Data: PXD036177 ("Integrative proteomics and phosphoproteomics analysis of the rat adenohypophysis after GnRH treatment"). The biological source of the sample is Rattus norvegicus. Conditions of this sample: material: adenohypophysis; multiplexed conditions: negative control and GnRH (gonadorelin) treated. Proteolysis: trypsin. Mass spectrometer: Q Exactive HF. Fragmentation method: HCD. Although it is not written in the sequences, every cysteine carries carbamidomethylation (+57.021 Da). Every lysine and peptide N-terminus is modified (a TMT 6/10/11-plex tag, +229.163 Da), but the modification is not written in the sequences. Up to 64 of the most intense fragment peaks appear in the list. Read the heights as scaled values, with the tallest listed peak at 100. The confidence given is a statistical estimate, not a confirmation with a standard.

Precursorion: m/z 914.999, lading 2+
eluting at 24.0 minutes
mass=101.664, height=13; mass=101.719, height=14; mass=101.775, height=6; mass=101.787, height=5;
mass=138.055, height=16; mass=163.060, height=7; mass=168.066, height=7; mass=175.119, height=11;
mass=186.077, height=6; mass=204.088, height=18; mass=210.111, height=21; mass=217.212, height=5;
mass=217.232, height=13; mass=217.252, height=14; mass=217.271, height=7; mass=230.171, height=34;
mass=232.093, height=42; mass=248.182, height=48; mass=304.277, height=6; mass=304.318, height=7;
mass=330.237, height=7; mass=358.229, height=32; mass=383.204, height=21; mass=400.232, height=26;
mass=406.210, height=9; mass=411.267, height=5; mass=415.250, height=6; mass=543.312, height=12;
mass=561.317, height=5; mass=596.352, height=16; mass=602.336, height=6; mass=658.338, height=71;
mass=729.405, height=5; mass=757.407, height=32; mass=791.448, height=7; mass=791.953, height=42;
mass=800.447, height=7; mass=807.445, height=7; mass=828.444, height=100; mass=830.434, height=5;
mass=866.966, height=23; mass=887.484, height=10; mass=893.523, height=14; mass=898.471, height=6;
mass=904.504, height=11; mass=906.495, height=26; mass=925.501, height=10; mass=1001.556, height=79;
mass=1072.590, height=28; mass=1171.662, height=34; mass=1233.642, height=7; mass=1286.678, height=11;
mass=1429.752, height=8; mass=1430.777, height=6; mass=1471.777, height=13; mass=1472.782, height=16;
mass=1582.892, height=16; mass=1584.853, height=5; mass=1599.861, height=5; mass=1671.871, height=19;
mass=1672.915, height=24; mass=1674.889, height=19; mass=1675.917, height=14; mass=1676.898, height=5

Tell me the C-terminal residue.
That is arginine (R).

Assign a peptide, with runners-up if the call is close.
1. QGQDVAPPPNPVPQR 99%

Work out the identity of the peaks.
175.119 y1, 230.171 cleaved tag, 330.237 a1, 358.229 b1, 383.204 y3-NH3, 400.232 y3, 406.210 int. PPPN, 415.250 b2, 543.312 b3, 596.352 y5, 658.338 b4, 757.407 b5, 800.447 a6, 807.445 y7, 828.444 b6, 887.484 y8-NH3, 904.504 y8, 906.495 precursor-NH3^2+, 925.501 b7, 1001.556 y9, 1072.590 y10, 1171.662 y11, 1233.642 b10, 1286.678 y12, 1471.777 y14, 1472.782 y14 isotope

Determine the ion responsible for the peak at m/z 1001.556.
The ion y9 gives the peak at m/z 1001.556; it corresponds to the last 9 residues (PPPNPVPQR), charge 1+.

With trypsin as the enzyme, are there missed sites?
No.

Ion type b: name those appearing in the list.
b1, b2, b3, b4, b5, b6, b7 and b10.

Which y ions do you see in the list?
y1, y3, y5, y7, y8, y9, y10, y11, y12 and y14.